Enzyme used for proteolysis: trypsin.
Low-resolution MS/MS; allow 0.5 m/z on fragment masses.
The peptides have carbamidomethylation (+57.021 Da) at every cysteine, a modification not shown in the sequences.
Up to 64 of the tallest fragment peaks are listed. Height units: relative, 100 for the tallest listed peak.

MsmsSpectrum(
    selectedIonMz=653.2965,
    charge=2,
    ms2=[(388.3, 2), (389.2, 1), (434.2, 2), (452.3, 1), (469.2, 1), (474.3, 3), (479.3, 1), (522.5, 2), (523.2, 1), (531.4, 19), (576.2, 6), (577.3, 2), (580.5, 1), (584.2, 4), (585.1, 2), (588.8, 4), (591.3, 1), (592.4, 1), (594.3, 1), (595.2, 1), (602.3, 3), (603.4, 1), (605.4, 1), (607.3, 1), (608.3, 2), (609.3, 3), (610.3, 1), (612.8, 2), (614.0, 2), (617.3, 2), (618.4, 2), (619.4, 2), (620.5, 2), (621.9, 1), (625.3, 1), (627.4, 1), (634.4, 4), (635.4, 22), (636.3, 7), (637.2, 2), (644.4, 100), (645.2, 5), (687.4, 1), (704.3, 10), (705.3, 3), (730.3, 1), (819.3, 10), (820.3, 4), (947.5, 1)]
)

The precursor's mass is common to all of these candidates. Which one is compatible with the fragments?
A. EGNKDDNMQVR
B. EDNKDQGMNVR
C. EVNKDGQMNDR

Candidate B. Number of matched b and y ions: 2 for A, 10 for B and 1 for C.

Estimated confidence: 99%
Fragment assignments: 388.3 = y3; 474.3 = y8^2; 531.4 = y9^2; 576.2 = y5; 577.3 = y5 13C; 584.2 = b5-H2O; 588.8 = y10^2; 602.3 = b5; 603.4 = b5 13C; 644.4 = precursor-H2O^2; 704.3 = y6; 705.3 = y6 13C; 819.3 = y7; 820.3 = y7 13C